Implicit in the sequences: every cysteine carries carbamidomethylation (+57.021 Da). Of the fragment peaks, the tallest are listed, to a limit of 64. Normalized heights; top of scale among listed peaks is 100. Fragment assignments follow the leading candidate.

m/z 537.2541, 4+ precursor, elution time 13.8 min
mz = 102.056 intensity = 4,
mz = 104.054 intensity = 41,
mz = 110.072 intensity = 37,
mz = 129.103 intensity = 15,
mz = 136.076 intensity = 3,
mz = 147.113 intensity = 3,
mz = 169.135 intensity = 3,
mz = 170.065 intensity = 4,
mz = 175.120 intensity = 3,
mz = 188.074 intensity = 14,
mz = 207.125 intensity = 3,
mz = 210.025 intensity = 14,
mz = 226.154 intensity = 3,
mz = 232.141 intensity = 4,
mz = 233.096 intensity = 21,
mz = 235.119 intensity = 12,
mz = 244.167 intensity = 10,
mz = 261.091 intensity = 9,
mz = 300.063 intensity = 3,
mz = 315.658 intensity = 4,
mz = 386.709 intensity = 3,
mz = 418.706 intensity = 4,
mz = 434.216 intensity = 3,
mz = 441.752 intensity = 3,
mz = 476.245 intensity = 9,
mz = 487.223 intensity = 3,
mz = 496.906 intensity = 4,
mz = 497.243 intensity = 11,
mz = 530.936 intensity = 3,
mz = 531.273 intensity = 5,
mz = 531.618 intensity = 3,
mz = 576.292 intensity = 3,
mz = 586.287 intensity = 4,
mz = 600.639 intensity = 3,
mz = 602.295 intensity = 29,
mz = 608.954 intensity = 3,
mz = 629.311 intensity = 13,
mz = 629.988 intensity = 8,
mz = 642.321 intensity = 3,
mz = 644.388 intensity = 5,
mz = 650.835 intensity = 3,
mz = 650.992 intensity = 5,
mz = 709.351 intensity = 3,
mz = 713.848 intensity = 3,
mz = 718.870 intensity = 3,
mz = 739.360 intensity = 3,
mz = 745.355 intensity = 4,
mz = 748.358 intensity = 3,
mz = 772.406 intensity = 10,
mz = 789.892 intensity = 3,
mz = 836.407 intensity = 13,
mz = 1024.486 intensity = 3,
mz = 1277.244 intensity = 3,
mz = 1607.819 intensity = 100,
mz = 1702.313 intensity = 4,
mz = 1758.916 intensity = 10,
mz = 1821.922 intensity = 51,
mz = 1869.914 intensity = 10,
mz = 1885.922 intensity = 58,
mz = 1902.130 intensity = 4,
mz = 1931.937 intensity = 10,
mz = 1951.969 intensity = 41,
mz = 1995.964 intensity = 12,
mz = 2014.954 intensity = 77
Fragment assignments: 102.056 immonium E, 104.054 immonium M, 110.072 immonium H, 129.103 y1-H2O, 147.113 y1, 207.125 int. HP-CO, 226.154 y2-H2O, 233.096 a2, 235.119 int. HP, 244.167 y2, 261.091 b2, 386.709 y7-CH4SO++, 418.706 y7++, 487.223 int. ESNR, 586.287 y10++, 602.295 y5, 629.311 y16+++, 739.360 y6, 772.406 y7-CH4SO, 836.407 y7, 1821.922 y16-CH4SO, 1885.922 y16, 2014.954 y17
Candidate: MESNRPLM(+15.99)PTHPHPNM(+15.99)PK [high]
Elemental formula: C90H144N28O27S3
Cleavages seen: 8 of 17
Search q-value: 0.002
Taxon: Acanthamoeba castellanii
Observed mass: 2144.987 Da
Stretches of unproven order: S3-M8, P9-H11, P14-M16

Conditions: Biological source: Acanthamoeba castellanii str. Neff. Experimental condition: strain: Neff; material: purified mature cyst walls. Peptides were produced with trypsin as the protease.